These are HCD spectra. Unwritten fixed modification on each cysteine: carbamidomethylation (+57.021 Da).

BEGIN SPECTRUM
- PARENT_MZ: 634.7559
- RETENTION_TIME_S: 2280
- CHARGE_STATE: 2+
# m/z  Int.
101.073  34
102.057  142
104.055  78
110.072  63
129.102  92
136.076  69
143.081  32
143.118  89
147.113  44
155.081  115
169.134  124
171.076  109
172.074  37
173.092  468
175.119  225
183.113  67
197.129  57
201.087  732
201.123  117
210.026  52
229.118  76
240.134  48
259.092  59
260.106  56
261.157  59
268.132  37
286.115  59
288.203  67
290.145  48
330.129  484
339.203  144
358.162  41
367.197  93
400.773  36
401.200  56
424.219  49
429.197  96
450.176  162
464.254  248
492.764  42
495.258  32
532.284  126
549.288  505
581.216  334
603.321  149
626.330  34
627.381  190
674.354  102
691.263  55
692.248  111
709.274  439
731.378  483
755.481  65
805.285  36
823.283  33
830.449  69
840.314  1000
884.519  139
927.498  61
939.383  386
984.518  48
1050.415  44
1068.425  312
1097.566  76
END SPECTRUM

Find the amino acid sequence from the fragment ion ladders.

In neutral form, the 2+ precursor at m/z 634.7559 has a mass of 1267.497 Da.

y ions: C-terminus first, starting mass water plus a proton (19.018):
y1 175.119: +156.101 = R
y2 290.145: +115.026 = D
y3 450.176: +160.031 = C(+57.02)
y4 581.216: +131.040 = M
y5 709.274: +128.058 = Q
y6 840.314: +131.040 = M
y7 939.383: +99.069 = V
y8 1068.425: +129.042 = E
From the last y ion up to MH+: 200.08 = a gap that fits A + E (order open)

The b series goes from the N-terminus, and its starting value is a proton (1.007):
b2 201.087: +200.080 = a gap that fits A + E (order open)
b3 330.129: +129.042 = E
b4 429.197: +99.068 = V

Putting the steps together: {200.080}EVMQMCDR. This is not a full sequence.

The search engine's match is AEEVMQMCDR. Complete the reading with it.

Gap 200.080 -> AE (200.080)
Whole peptide: calculated 1267.500 Da, measured 1267.497.

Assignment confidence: 99%
Interpreted peaks: Imm-M at 104.055; a2+ at 173.092; y1+ at 175.119; b2+ at 201.087; internal EV-CO at 201.123; internal EV at 229.118; internal EE at 259.092; internal MQ at 260.106; y2+ at 290.145; b3+ at 330.129; internal EEV at 358.162; a4+ at 401.200; b4+ at 429.197; y3+ at 450.176; y4+ at 581.216; y5-H2O+ at 691.263; y5-NH3+ at 692.248; y5+ at 709.274; y6-NH3+ at 823.283; y6+ at 840.314; y7+ at 939.383; y8-H2O+ at 1050.415; y8+ at 1068.425